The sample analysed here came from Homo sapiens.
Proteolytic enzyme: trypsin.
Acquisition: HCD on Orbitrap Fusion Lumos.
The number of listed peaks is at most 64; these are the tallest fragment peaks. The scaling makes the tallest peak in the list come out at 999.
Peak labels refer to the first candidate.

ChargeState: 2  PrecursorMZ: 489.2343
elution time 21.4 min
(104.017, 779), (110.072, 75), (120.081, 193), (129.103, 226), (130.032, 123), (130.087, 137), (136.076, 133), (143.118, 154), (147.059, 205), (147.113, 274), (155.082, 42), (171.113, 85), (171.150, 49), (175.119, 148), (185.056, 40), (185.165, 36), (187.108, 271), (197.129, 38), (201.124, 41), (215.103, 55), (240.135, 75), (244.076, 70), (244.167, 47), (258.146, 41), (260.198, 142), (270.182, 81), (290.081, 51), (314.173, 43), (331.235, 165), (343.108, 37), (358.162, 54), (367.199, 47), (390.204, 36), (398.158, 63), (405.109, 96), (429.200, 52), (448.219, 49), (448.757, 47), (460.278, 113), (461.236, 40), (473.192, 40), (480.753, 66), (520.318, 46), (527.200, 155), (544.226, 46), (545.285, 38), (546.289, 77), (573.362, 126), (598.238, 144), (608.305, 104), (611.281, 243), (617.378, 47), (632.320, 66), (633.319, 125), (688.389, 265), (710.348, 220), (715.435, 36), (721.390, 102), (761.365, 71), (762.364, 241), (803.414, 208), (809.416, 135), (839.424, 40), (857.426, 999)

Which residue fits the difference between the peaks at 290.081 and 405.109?
Here the gap is 115.028, a match for aspartate (D) with its residue mass of 115.027.

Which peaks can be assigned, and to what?
- 147.113: y1+
- 688.389: y6+
- 129.103: y1-H2O+
- 803.414: y7+
- 147.059: a1+
- 331.235: y3+
- 260.198: y2+
- 130.087: y1-NH3+
- 573.362: y5+
- 460.278: y4+
- 405.109: b3+
- 358.162: int(DLE)
- 429.200: int(DLEA)
- 290.081: b2+
- 314.173: int(LEA)
- 473.192: int(DDLE)

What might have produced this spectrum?
C(+71.04)DDLEALK
Confidence in the match: 90%
Lower-ranked matches: -

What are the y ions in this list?
y1, y2, y3, y4, y5, y6 and y7.